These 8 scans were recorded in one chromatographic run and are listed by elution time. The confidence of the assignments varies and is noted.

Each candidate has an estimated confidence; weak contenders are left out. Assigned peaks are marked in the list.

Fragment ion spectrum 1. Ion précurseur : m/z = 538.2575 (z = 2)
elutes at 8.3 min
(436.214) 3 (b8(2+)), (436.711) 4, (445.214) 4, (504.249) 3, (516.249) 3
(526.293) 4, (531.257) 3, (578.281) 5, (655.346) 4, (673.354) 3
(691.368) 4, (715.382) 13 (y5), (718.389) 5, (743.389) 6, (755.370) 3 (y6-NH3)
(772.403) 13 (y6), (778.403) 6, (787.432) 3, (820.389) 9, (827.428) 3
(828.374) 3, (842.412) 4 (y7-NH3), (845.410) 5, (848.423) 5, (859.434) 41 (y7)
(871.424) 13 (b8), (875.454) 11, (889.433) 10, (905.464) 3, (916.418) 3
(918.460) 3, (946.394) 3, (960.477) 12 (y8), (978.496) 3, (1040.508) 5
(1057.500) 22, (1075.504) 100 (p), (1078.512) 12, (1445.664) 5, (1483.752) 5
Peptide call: DTSGPRKEW [high, 98%]
PTMs: none | Matched intensity: 55% | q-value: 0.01 | Precursor neutral mass: 1074.500 Da | Stretches of unproven order: P5-E8

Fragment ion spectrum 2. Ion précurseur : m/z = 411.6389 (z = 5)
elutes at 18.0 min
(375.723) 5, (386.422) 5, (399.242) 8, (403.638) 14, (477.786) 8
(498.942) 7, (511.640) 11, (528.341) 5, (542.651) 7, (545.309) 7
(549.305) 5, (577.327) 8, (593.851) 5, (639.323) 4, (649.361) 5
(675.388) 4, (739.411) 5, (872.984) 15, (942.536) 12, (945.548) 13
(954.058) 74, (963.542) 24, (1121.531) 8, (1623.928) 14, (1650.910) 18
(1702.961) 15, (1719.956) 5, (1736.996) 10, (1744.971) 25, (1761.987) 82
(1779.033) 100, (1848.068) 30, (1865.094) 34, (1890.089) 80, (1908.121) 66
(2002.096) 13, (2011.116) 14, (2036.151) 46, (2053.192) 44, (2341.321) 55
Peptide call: not identified
Precursor neutral mass: 2053.158 Da

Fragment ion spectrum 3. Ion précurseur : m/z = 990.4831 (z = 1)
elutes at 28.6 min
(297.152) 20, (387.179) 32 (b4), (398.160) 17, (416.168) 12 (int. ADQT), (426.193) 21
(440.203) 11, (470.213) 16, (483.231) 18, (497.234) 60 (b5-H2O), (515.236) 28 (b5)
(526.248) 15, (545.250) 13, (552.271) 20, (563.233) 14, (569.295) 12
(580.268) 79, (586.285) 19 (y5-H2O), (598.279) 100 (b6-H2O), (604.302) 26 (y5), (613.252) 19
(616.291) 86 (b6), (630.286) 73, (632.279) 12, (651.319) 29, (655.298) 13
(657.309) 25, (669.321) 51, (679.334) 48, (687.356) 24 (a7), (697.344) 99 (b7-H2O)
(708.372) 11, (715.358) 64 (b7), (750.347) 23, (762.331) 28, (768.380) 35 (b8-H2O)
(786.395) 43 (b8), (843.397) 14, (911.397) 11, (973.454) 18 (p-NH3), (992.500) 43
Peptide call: TVADQTVAW [fairly high, 95%]
PTMs: none | Matched intensity: 50% | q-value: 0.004 | Precursor neutral mass: 989.476 Da | Stretches of unproven order: T1-D4

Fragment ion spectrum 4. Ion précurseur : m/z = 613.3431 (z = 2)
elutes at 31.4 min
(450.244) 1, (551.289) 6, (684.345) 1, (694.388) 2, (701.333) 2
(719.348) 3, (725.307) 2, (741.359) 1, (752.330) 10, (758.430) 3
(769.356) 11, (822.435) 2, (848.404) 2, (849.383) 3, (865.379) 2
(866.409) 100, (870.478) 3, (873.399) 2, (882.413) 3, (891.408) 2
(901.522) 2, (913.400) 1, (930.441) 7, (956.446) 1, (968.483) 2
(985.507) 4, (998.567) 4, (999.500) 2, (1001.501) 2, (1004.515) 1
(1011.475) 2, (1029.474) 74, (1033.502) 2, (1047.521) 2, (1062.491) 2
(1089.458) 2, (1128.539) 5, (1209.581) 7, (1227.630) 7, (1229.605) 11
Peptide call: unknown
Precursor neutral mass: 1224.672 Da

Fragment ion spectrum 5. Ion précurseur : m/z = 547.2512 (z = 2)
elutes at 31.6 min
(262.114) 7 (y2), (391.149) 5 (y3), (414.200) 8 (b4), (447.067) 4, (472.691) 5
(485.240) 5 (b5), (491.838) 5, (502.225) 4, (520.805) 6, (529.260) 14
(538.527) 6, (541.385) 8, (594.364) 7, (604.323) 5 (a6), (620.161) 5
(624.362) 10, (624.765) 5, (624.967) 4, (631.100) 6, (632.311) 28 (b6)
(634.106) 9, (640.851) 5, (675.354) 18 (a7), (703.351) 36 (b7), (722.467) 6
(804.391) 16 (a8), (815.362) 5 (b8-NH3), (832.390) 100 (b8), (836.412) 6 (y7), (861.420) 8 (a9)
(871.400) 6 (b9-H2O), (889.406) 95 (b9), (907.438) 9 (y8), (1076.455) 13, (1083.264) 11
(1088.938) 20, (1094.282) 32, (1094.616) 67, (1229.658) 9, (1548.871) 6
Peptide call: DAARAFAEGW [high, 99%]
PTMs: none | Matched intensity: 57% | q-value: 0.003 | Precursor neutral mass: 1092.488 Da | Stretches of unproven order: D1-A2

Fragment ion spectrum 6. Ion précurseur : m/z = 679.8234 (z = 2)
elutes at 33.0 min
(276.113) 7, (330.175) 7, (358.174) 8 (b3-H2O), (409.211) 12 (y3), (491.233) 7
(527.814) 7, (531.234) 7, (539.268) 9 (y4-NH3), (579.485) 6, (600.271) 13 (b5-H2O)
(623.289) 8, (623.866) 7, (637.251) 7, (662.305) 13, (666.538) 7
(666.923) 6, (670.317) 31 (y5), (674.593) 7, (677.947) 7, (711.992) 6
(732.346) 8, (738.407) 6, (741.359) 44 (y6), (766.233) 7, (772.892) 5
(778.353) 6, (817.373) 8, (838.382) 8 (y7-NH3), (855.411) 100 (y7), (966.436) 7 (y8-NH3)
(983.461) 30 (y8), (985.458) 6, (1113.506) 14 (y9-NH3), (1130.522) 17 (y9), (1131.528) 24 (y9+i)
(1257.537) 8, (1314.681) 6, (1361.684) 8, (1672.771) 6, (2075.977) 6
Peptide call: EVFQNANFRSF [high, 99%]
PTMs: none | Matched intensity: 63% | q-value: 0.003 | Precursor neutral mass: 1357.632 Da | Stretches of unproven order: E1-V2, N7-F8, R9-F11

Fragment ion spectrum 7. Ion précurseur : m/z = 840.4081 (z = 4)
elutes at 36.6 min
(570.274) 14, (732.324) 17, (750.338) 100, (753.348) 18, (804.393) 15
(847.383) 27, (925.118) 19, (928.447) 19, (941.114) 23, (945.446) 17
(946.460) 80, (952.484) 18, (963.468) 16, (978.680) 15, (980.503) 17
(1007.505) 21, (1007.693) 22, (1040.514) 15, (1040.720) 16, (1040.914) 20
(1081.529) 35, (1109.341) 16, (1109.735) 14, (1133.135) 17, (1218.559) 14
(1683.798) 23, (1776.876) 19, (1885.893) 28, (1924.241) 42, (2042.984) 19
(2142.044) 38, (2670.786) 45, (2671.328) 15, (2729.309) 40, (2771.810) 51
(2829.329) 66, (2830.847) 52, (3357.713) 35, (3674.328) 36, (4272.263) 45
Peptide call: no confident match
Precursor neutral mass: 3357.603 Da

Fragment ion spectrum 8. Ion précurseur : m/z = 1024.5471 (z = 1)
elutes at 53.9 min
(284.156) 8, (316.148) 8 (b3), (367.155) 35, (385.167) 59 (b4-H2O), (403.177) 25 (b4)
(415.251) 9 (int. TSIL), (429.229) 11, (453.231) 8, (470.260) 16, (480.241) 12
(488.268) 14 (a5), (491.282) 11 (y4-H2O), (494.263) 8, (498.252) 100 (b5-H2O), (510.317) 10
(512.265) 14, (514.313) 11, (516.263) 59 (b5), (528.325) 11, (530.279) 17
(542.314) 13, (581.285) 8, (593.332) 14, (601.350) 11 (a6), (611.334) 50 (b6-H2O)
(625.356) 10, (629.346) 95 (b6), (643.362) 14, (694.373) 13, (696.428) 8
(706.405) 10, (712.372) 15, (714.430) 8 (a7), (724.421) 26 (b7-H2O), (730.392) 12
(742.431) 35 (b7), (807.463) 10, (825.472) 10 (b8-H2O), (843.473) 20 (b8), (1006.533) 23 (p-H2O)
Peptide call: DVTSILLTY [fairly high, 95%]
PTMs: none | Matched intensity: 66% | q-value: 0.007 | Precursor neutral mass: 1023.540 Da | Stretches of unproven order: D1-T3

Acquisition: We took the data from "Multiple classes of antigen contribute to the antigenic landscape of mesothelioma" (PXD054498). The origin of the sample is Homo sapiens. Experimental condition: material: pleural effusion cells; clinical group: epithelioid malignant pleural mesothelioma; extract: HLA class I peptides (W6/32 immunoprecipitation). Undigested sample; no protease applied. The measurements were made on Bruker Daltonics timsTOF series.